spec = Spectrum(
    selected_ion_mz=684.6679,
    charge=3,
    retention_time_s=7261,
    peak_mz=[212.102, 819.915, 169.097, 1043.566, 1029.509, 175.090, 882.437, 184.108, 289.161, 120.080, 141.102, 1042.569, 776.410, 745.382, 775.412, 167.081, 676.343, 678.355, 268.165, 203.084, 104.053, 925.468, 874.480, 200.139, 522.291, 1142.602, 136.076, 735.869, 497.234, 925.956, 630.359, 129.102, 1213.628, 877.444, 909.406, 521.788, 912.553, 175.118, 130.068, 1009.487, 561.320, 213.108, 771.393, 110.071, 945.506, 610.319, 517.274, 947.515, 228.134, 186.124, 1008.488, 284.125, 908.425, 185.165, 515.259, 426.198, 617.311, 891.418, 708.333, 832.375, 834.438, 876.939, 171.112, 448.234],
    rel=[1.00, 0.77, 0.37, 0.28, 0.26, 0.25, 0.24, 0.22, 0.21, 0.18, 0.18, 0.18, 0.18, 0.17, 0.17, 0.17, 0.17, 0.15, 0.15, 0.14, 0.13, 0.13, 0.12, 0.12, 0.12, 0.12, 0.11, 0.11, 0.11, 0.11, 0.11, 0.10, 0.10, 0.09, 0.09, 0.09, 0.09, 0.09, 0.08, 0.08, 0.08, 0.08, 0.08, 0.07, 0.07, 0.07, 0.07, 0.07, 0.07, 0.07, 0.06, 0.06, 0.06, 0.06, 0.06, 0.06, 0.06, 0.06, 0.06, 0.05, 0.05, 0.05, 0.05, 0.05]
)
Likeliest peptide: MAPNPADAAAIFHDIIDGGR, almost certain, 99%
Theoretical neutral mass: 2050.9895 Da
Intensity explained: 43%
Backbone bonds with an ion: 15 of 19
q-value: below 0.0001
Protein match: Ubiquitin-like protease family profile domain-containing protein (pRL70107, Q1M9S1)
Position in protein: 736-755
Precursor neutral mass: 2050.982 Da
Order taken from the database: M1-A2, I16-D17
What each peak is: y1 +R = 175.118 | y3 +GG = 289.161 | y5 +ID = 517.274 | y6 +I = 630.359 | y7 +D = 745.382 | y8 +H = 882.437 | y9 +F = 1029.509 | y9^2+ = 515.259 | y10 +I = 1142.602 | y11 +A = 1213.628 | y13^2+ +AA = 678.355 | y14^2+ +D = 735.869 | y15^2+ +A = 771.393 | y16^2+ +P = 819.915 | y17^2+ +N = 876.939 | y18^2+ +P = 925.468 | y18^3+ = 617.311 | b2 +MA = 203.084 | a2 = 175.090 | PAD internal = 284.125 | PADAA internal = 426.198 | PADAAA internal = 497.234 | imm. M = 104.053 | imm. H = 110.071 | imm. F = 120.080 | y17^2+ iso1 = 877.444
Probably mixed in: VLM[Oxidation]QDFTGVPAVVDLAAMR, charge 3, m/z 683.69; its peaks: y4 = 448.234 | y5 = 561.320 | y6 = 676.343 | y7 = 775.412 | y8 = 874.480 | y10 = 1042.569

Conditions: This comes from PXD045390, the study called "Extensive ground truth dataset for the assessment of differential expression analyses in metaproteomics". The digest was prepared with trypsin. The measurements used Orbitrap Exploris 480 as the mass spectrometer and HCD for fragmentation.